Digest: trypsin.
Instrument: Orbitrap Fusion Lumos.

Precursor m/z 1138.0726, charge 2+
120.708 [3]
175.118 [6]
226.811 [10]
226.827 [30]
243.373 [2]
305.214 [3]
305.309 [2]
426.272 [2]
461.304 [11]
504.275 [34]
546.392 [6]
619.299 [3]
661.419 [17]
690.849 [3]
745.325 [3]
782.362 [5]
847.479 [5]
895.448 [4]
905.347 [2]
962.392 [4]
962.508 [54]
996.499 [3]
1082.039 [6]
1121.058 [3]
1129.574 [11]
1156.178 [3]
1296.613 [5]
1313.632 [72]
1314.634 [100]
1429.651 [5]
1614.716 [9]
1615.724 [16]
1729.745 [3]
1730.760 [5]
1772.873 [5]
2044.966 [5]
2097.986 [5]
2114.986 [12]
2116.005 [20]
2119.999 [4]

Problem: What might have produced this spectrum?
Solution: LK(tmtpro)DGEDPGYTLYDLSER
ID confidence: confident

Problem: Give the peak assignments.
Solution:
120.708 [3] ?
175.118 [6] y1+
226.811 [10] ?
226.827 [30] ?
243.373 [2] ?
305.214 [3] tag ion
305.309 [2] ?
426.272 [2] ?
461.304 [11] ?
504.275 [34] y4+
546.392 [6] b2+
619.299 [3] y5+
661.419 [17] b3+
690.849 [3] b10++
745.325 [3] ?
782.362 [5] y6+
847.479 [5] b5+
895.448 [4] y7+
905.347 [2] ?
962.392 [4] ?
962.508 [54] b6+
996.499 [3] y8+
1082.039 [6] ?
1121.058 [3] ?
1129.574 [11] ?
1156.178 [3] ?
1296.613 [5] y11-NH3+
1313.632 [72] y11+
1314.634 [100] y11+ isotope
1429.651 [5] ?
1614.716 [9] y14+
1615.724 [16] y14+ isotope
1729.745 [3] y15+
1730.760 [5] y15+ isotope
1772.873 [5] ?
2044.966 [5] ?
2097.986 [5] ?
2114.986 [12] ?
2116.005 [20] ?
2119.999 [4] ?

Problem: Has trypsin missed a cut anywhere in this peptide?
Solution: Missed cleavage count: 1; located after K2.

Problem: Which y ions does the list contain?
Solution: y1, y4, y5, y6, y7, y8, y11, y14 and y15.

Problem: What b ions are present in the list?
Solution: b2, b3, b5, b6 and b10.

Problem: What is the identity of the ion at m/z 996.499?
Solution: m/z 996.499, ion y8+, the last 8 residues (TLYDLSER), charge 1+.